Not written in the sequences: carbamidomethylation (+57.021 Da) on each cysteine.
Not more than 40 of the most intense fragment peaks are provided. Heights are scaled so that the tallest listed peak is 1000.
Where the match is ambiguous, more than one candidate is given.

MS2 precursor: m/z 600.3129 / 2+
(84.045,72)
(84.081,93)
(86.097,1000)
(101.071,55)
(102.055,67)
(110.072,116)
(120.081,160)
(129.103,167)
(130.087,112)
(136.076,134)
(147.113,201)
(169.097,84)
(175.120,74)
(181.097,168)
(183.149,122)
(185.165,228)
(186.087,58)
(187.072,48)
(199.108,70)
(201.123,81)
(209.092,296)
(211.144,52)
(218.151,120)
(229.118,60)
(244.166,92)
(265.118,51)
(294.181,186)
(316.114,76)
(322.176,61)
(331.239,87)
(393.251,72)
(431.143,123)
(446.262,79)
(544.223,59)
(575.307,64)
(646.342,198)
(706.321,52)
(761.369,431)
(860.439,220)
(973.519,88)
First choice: EPIVDAEDLAK (very high, 99%)
Mods: none; Precursor mass error: +2.6 ppm; Bond coverage: 9 of 10; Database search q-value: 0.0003; Stretches of unproven order: E1-P2
Peak assignments: 147.113 y1 | 218.151 y2 | 331.239 y3 | 446.262 y4 | 575.307 y5 | 646.342 y6 | 761.369 y7 | 860.439 y8 | 973.519 y9 | 129.103 y1-H2O | 130.087 y1-NH3 | 201.123 y2-NH3 | 209.092 b2-H2O | 322.176 b3-H2O | 102.055 a1 | 199.108 a2 | 183.149 int. PI-CO | 187.072 int. DA | 211.144 int. PI | 229.118 int. DL | 316.114 int. DAE | 431.143 int. DAED | 84.045 imm. E-H2O | 84.081 imm. K-NH3 | 86.097 imm. L/I

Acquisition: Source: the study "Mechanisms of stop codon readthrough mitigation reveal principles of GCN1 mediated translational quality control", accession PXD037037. The study's record names Caenorhabditis elegans and Homo sapiens. Protein cleavage by trypsin. Acquisition details: instrument Q Exactive HF, fragmentation HCD.